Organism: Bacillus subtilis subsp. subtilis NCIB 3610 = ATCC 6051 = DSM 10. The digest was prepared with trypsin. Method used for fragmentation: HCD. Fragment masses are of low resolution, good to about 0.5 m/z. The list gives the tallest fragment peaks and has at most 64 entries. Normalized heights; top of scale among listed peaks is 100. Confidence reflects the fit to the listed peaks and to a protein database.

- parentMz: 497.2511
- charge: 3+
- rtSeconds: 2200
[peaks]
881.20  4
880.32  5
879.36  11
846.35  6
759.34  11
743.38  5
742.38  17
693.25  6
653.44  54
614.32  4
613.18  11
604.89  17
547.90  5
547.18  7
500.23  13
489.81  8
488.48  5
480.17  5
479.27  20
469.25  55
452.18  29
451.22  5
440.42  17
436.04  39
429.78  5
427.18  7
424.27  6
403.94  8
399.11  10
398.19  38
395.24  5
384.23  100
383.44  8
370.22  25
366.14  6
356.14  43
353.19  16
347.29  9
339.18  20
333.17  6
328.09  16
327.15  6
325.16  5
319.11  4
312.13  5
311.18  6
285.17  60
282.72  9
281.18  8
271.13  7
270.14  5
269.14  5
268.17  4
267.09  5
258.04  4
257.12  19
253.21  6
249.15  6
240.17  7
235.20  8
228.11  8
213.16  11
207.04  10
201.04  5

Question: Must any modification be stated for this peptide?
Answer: No, nothing to report.

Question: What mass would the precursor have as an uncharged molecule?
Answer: The expression (m/z − 1.00728) × 3 evaluates to 1488.731 Da.

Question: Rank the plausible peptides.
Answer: ALPDDVHELSTHR - 99%

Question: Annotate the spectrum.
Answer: y(11) 2+ at 653.44; y(11) 3+ at 436.04; y(10) 2+ at 604.89; y(7) 2+ at 440.42; y(6) at 742.38; y(4) at 500.23; y(5) at 613.18; y(7) at 879.36; y(3) 2+ at 207.04; y(8) 2+ at 489.81; y(9) 2+ at 547.18; y(6) M+1 at 743.38; y(3)-H2O at 395.24; y(7) M+1 at 880.32; y(5) M+1 at 614.32

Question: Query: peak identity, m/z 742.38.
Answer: The ion y(6) gives the peak at m/z 742.38; it corresponds to the last 6 residues (ELSTHR), charge 1+.